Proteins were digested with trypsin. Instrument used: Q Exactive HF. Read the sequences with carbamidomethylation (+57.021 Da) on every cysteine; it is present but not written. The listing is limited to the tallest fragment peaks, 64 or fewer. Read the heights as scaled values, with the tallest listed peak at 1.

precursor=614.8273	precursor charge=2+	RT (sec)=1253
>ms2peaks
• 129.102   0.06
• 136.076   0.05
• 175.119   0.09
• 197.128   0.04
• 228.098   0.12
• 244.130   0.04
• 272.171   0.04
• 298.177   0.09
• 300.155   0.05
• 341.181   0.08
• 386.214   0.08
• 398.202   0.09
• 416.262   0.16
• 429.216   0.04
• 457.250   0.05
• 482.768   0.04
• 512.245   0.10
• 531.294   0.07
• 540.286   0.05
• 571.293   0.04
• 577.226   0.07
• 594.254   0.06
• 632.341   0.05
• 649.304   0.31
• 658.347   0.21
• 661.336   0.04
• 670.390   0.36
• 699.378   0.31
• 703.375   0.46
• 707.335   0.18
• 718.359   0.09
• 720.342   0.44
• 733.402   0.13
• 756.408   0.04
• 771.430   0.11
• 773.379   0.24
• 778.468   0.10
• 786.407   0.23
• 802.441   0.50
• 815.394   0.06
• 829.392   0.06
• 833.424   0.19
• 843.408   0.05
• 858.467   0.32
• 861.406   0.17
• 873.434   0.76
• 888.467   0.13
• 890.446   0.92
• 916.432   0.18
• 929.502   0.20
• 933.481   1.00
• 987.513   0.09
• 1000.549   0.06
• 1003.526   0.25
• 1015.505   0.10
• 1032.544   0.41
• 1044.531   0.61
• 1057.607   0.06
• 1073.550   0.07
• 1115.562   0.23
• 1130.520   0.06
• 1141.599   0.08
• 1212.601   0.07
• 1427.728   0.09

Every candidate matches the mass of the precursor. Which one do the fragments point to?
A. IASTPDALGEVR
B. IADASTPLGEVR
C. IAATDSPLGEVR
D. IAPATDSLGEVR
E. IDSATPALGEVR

B. Matched fragment ions of the b and y series: 3 for A, 9 for B, 4 for C, 3 for D and 4 for E.

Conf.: 99%
Fragment matches:
- y1, 175.119
- b3, 300.155
- y7++, 386.214
- y6, 670.390
- y7, 771.430
- y8, 858.467
- y9, 929.502
- y10, 1044.531
- y11, 1115.562